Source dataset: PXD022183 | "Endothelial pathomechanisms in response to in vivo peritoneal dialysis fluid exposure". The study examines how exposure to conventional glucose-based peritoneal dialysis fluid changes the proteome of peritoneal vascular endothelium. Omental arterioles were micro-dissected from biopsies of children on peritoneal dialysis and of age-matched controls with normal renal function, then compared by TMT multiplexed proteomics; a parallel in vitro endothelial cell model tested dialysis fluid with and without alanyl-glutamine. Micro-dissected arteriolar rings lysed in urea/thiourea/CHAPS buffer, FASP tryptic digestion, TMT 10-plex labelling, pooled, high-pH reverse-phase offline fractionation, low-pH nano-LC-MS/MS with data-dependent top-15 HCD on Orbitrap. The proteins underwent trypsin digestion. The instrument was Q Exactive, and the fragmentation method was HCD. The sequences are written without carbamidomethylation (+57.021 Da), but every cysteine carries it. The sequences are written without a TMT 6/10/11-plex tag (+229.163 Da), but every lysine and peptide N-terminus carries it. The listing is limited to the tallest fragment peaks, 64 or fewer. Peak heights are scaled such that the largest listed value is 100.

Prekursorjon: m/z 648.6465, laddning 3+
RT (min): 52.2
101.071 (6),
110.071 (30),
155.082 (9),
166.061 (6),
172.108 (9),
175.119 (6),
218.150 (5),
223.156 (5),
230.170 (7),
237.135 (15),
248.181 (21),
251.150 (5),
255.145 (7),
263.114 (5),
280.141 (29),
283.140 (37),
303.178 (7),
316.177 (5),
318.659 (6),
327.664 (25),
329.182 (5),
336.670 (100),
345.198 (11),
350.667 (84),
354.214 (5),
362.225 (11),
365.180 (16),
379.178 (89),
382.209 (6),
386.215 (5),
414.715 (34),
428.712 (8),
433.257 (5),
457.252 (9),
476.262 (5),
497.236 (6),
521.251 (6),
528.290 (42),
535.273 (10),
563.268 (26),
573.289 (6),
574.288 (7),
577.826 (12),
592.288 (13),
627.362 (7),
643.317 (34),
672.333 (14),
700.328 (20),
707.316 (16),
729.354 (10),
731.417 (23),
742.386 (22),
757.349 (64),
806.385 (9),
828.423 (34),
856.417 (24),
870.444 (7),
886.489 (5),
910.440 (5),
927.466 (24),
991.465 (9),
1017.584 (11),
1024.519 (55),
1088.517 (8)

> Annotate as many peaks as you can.
b4++ = 379.178, b3++ = 350.667, b4 = 757.349, y11-CH4SO = 1024.519, y6-CH4SO = 528.290, internal PGQ = 283.140, y7-CH4SO = 643.317, a5 = 828.423, immonium H = 110.071, b2 = 563.268, y10-CH4SO = 927.466, b5 = 856.417, y8-CH4SO = 742.386, b3 = 700.328, y7 = 707.316, a3 = 672.333, y6 = 592.288, b1 = 345.198, a4 = 729.354, a2 = 535.273, y5-CH4SO = 457.252, y10 = 991.465, y8 = 806.385, y11 = 1088.517, b5++ = 428.712, tag ion = 230.170, y3 = 303.178, y9-CH4SO = 870.444, internal PGQVD = 497.236, immonium Q = 101.071, y1 = 175.119, internal VPGQ = 382.209, y5 = 521.251, y4-CH4SO = 386.215

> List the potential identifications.
DW(diox)HGVPGQVDAAM(ox)AGR
Posterior probability: 0.90
Other contenders: none

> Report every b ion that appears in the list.
b1, b2, b3, b4 and b5.

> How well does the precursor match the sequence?
Referenced to the computed m/z of 648.6459, the error is +0.9 ppm.

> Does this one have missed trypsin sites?
No site was missed.